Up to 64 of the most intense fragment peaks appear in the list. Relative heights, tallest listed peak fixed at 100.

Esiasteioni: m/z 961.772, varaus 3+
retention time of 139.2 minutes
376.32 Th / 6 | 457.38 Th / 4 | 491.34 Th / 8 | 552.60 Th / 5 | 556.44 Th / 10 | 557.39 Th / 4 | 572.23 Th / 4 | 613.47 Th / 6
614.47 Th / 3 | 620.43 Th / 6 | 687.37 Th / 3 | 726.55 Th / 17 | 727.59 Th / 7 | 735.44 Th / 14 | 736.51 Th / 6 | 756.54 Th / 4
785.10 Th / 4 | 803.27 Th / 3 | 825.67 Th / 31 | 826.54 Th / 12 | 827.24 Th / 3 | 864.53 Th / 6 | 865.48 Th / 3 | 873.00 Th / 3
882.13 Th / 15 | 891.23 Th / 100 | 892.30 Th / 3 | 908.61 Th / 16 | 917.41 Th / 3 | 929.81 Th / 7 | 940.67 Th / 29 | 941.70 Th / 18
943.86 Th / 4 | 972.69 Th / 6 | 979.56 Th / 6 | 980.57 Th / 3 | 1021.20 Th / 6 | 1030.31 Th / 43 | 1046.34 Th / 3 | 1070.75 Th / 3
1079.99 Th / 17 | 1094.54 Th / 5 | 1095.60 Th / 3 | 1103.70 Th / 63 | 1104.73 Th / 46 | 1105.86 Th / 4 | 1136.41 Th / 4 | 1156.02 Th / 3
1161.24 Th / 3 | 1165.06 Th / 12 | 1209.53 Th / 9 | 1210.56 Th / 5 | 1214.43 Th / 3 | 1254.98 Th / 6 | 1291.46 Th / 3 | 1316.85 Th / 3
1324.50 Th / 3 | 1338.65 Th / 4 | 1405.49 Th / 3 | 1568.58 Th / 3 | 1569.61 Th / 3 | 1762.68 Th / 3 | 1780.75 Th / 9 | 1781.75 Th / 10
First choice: (tmt)-GGLVGLVDYPDDDEDDDEDEDK(tmt), almost certain, 99%
Modified residues: a TMT 6/10/11-plex tag on the N-terminus and a TMT 6/10/11-plex tag on K22
Calculated monoisotopic mass: 2882.2871 Da
Bond coverage: 17 of 21
Source protein: Serine/threonine-protein phosphatase 4 regulatory subunit 3A (PPP4R3A, Q6IN85)
Order not fixed by the main ion series: G1-L3, P10-D11
Annotated peaks: 376.32: y1; 457.38: b3; 491.34: y2; 556.44: b4; 557.39: b4 M+1; 613.47: b5; 614.47: b5 M+1; 620.43: y3; 726.55: b6; 727.59: b6 M+1; 735.44: y4; 736.51: y4 M+1; 785.10: y11++; 825.67: b7; 826.54: b7 M+1; 864.53: y5; 865.48: y5 M+1; 882.13: y13-H2O++; 891.23: y13++; 940.67: b8; 941.70: b8 M+1; 972.69: y14++; 979.56: y6; 980.57: y6 M+1; 1030.31: y15++; 1094.54: y7; 1095.60: y7 M+1; 1103.70: b9; 1104.73: b9 M+1; 1209.53: y8; 1210.56: y8 M+1; 1338.65: y9; 1568.58: y11; 1569.61: y11 M+1; 1780.75: y13; 1781.75: y13 M+1

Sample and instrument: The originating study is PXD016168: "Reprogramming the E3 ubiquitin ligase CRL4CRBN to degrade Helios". The biological material was derived from Homo sapiens. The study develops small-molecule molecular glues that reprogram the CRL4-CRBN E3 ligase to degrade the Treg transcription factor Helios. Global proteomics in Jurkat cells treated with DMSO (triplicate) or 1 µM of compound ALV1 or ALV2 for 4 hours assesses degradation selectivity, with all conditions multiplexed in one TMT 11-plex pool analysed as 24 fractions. Sample conditions: run type: fraction series; strain: Jurkat; material: cells; health: T-cell acute lymphoblastic leukemia cell line; time: 4 hours; tmt channels: vehicle (DMSO) x3, ALV1 1 µM, ALV2 1 µM; fraction: 16. The proteins were cleaved with trypsin. The fragmentation method was CID, and the measurements were made on Orbitrap Fusion Lumos. Expect fragment mass errors of up to 0.5 m/z.